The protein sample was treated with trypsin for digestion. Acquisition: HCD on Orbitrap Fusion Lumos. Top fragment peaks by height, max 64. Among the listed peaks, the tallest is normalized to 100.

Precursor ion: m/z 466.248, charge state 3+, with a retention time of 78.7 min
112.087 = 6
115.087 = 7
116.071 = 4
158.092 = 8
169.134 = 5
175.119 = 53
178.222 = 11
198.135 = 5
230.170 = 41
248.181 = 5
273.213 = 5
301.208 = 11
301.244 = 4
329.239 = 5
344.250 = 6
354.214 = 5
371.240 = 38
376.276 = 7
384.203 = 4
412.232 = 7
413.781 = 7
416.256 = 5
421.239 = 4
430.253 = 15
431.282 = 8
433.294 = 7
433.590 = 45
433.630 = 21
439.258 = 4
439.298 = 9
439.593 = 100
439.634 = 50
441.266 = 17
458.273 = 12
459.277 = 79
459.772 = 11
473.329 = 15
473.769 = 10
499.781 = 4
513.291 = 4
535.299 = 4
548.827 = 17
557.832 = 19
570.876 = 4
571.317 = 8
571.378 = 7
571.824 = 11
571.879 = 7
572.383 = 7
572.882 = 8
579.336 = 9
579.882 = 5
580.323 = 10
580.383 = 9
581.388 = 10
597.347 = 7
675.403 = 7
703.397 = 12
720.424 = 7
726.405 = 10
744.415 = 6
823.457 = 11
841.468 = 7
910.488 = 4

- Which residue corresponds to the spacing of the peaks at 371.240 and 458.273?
  The gap amounts to 87.033; the matching residue is serine (S) at residue mass 87.032.

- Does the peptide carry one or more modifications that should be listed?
  The answer is yes: a TMT 6/10/11-plex tag on the N-terminus and phosphorylation on S3.

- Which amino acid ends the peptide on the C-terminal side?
  The residue is arginine (R).

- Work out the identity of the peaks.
  y1+: 175.119
y3+: 371.240
y4+: 458.273
b1+: 301.208
y1-NH3+: 158.092
y3-NH3+: 354.214
y5-NH3+: 597.347
y6-NH3+: 744.415
y7-NH3+: 841.468
y7-NH3++: 421.239
y9-H3PO4++: 499.781
b3-H3PO4+: 441.266
b8-H3PO4++: 513.291
a1+: 273.213
a2+: 344.250
p-H3PO4+++: 433.590
imm(R-NH3): 112.087
whole tag: 230.170

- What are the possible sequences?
  (+229.16)-AAS(+79.97)PFRSPVR
Chance of being right: 90%
Alternatives: (+229.16)-AASPFRS(+79.97)PVR - 5%

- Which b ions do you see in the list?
  b1.

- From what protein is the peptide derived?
  BAG family molecular chaperone regulator 3 (Bag3, Q9JLV1), residues 268 to 277.

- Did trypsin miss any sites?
  Yes: after R6 (1 in all).

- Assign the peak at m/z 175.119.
  m/z 175.119 is labelled y1+, which refers to the last residue (R), charge 1+.